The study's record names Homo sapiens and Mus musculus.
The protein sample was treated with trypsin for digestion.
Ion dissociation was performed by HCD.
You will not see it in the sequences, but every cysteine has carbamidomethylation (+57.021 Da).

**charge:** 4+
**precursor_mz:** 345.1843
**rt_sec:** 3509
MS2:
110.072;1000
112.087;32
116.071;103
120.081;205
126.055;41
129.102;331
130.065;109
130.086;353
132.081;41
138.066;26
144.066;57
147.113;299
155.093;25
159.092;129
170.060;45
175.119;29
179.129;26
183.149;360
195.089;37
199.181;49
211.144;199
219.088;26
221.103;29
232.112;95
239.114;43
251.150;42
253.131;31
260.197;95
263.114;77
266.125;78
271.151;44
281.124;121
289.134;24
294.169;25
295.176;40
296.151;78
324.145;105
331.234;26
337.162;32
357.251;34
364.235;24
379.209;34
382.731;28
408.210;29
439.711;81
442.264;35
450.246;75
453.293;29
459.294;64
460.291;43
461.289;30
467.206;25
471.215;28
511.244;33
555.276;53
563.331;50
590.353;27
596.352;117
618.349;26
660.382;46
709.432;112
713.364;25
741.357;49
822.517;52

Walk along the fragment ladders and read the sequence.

Neutral mass 1376.708 Da (precursor m/z 345.1843, 4+).

The y ladder begins at 19.018 (water plus a proton) and is read from the C-terminus:
y1 147.113: +128.095 = K
y2 260.197: +113.084 = L/I
y3 357.251: +97.054 = P
From the final y ion to the full peptide (MH+): 1020.46 = a gap (residues unknown)

b ladder as read from the N-terminus, with a proton (1.007) as the base:
b1 144.066: +143.059 = T with the terminal +42.01
b2 281.124: +137.058 = H
b3 467.206: +186.082 = W

Joining the ladders at b 467.206 and y 357.251: 554.27 = a gap (residues unknown)

Partial sequence: [Acetyl]-THW[554.27]PLK. Mass does not tell L from I, so L stands for either.

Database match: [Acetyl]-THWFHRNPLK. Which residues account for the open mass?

FHRN accounts for the 554.27 gap (calc. 554.271).
The peptide's calculated mass is 1376.710 Da.

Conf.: 99%
Fragment assignments:
y1 147.113
y2 260.197
y3 357.251
y3++ 179.129
y6++ 382.731
b1 144.066
b2 281.124
b3 467.206
b7++ 511.244
y1-H2O 129.102
y1-NH3 130.086
b2-H2O 263.114
a1 116.071
a2 253.131
internal PL-CO 183.149
internal PL 211.144
internal RN 271.151
internal HR 294.169
internal HW-CO 296.151
internal HW 324.145
internal HRN 408.210
internal HWF 471.215
internal FHRN 555.276
imm(H) 110.072
imm(R-NH3) 112.087
imm(F) 120.081
imm(W) 159.092